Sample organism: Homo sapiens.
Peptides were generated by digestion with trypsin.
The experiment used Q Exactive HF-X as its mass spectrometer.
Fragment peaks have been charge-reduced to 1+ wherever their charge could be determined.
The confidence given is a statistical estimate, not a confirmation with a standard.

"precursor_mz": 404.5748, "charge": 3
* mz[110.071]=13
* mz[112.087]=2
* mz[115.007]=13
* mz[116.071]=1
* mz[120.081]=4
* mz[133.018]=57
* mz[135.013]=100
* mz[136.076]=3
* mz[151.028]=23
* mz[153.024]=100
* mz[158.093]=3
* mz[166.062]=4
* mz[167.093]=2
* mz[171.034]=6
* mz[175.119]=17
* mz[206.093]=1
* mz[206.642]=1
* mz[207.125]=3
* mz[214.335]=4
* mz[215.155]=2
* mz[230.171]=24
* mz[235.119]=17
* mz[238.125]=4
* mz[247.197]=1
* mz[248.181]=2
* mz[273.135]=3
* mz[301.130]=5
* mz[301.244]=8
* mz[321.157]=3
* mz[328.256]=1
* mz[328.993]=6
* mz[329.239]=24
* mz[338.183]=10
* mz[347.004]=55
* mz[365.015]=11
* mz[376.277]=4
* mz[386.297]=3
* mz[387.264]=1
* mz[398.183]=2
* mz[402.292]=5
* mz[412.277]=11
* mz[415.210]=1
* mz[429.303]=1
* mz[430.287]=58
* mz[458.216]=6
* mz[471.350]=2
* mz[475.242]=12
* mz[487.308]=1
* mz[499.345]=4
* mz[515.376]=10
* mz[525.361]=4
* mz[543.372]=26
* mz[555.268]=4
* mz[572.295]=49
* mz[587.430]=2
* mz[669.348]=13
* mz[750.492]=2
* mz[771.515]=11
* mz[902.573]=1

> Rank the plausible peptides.
- [+229.1629]-VTLPPHYR: 0.99

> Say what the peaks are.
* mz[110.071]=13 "immonium H"
* mz[112.087]=2 "immonium R-17"
* mz[115.007]=13 "unassigned"
* mz[116.071]=1 "unassigned"
* mz[120.081]=4 "unassigned"
* mz[133.018]=57 "unassigned"
* mz[135.013]=100 "unassigned"
* mz[136.076]=3 "immonium Y"
* mz[151.028]=23 "unassigned"
* mz[153.024]=100 "unassigned"
* mz[158.093]=3 "y1-17"
* mz[166.062]=4 "unassigned"
* mz[167.093]=2 "unassigned"
* mz[171.034]=6 "unassigned"
* mz[175.119]=17 "y1"
* mz[206.093]=1 "unassigned"
* mz[206.642]=1 "unassigned"
* mz[207.125]=3 "unassigned"
* mz[214.335]=4 "unassigned"
* mz[215.155]=2 "unassigned"
* mz[230.171]=24 "whole tag"
* mz[235.119]=17 "unassigned"
* mz[238.125]=4 "y3^2"
* mz[247.197]=1 "unassigned"
* mz[248.181]=2 "unassigned"
* mz[273.135]=3 "unassigned"
* mz[301.130]=5 "unassigned"
* mz[301.244]=8 "a1"
* mz[321.157]=3 "y2-17"
* mz[328.256]=1 "unassigned"
* mz[328.993]=6 "unassigned"
* mz[329.239]=24 "b1"
* mz[338.183]=10 "y2"
* mz[347.004]=55 "unassigned"
* mz[365.015]=11 "unassigned"
* mz[376.277]=4 "unassigned"
* mz[386.297]=3 "unassigned"
* mz[387.264]=1 "unassigned"
* mz[398.183]=2 "internal PHY"
* mz[402.292]=5 "a2"
* mz[412.277]=11 "b2-18"
* mz[415.210]=1 "unassigned"
* mz[429.303]=1 "unassigned"
* mz[430.287]=58 "b2"
* mz[458.216]=6 "y3-17"
* mz[471.350]=2 "unassigned"
* mz[475.242]=12 "y3"
* mz[487.308]=1 "unassigned"
* mz[499.345]=4 "unassigned"
* mz[515.376]=10 "a3"
* mz[525.361]=4 "b3-18"
* mz[543.372]=26 "b3"
* mz[555.268]=4 "y4-17"
* mz[572.295]=49 "y4"
* mz[587.430]=2 "unassigned"
* mz[669.348]=13 "y5"
* mz[750.492]=2 "unassigned"
* mz[771.515]=11 "unassigned"
* mz[902.573]=1 "unassigned"

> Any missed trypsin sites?
Zero.

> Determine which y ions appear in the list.
y1, y2, y3, y4 and y5.